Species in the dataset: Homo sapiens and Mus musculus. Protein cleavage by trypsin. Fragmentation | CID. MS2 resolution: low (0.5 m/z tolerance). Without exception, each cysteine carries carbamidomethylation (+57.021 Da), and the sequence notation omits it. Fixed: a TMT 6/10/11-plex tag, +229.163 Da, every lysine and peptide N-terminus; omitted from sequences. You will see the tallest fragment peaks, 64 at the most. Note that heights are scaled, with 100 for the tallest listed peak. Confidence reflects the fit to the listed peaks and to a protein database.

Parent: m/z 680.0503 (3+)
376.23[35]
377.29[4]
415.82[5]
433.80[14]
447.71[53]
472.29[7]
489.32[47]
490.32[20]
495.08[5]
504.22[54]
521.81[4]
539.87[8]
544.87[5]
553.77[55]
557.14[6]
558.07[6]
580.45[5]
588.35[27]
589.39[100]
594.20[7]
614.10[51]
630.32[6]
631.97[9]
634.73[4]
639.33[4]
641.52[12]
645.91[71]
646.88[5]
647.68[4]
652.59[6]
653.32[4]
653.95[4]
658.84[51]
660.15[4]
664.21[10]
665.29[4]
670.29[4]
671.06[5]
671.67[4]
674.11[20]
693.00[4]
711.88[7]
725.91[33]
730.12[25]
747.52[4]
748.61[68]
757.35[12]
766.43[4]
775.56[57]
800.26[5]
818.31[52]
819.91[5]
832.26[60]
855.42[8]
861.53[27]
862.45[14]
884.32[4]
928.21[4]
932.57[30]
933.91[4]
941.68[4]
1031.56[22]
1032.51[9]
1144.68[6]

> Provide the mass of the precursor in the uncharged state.
That works out to 2037.129 Da: (m/z − 1.00728) × 3.

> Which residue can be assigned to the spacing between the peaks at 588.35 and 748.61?
Gap of 160.26 observed, consistent with residue mass 160.03 for cysteine (C) with carbamidomethylation.

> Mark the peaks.
b9++ (589.39); b10++ (645.91); y4 (748.61); b13++ (832.26); b12++ (775.56); b8++ (553.77); b7++ (504.22); b6++ (447.71); y2 (489.32); y1 (376.23); b11++ (725.91); y6 (932.57); y5 (861.53); y3 (588.35); y11-NH3++ (730.12); y7 (1031.56); y2 M+1 (490.32); precursor-H2O+++ (674.11); y5 M+1 (862.45); b5 (757.35); y9++ (641.52); y7 M+1 (1032.51); y2-NH3 (472.29); y8 (1144.68); y1 M+1 (377.29)

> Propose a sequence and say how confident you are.
EM[+15.9949]GGHHIVALCVLK
Match confidence: 98%

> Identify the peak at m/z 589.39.
Ion: b9++. m/z: 589.39. Corresponds to the first 9 residues (EMGGHHIVA), charge 2+.

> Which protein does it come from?
Hypoxanthine-guanine phosphoribosyltransferase (HPRT1, P00492, Homo sapiens), residues 56 to 69 (not unique: other genes encoding it, 1).

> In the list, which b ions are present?
b5, b6, b7, b8, b9, b10, b11, b12 and b13.